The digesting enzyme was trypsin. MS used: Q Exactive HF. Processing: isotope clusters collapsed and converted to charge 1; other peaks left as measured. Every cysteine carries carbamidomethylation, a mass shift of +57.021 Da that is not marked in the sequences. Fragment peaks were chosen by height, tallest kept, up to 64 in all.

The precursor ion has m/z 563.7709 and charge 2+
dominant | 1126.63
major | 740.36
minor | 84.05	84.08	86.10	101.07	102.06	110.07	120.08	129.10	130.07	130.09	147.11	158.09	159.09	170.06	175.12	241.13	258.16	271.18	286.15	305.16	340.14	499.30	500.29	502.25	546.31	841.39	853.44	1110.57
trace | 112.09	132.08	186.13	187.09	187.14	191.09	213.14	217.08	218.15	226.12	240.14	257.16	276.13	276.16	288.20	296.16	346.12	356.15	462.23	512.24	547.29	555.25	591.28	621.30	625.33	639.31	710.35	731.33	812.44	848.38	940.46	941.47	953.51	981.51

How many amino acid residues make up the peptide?
9 residues in total.

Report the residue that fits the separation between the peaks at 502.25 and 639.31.
The residue matching the gap of 137.06 is histidine (H), residue mass 137.06.

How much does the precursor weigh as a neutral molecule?
(m/z − 1.00728) × 2 = 1125.527 Da.

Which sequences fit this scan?
WVMAHPEEK (firm, 99%)

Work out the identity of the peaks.
* 258.16 = a2
* 502.25 = y4
* 159.09 = W immonium
* 110.07 = H immonium
* 147.11 = y1
* 129.10 = y1-H2O
* 841.39 = y7
* 84.08 = K-NH3 immonium
* 130.09 = y1-NH3
* 286.15 = b2
* 102.06 = E immonium
* 84.05 = E-H2O immonium
* 340.14 = int. MAH
* 940.46 = y8
* 276.16 = y2
* 621.30 = y5-H2O
* 710.35 = y6
* 639.31 = y5
* 356.15 = int. PEE
* 555.25 = p-NH3 2+

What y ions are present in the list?
y1, y2, y4, y5, y6, y7 and y8.

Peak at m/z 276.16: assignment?
The ion y2 accounts for m/z 276.16: the last 2 residues (EK), charge 1+.

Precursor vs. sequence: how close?
Theory gives m/z 563.7711; the error is then -0.4 ppm.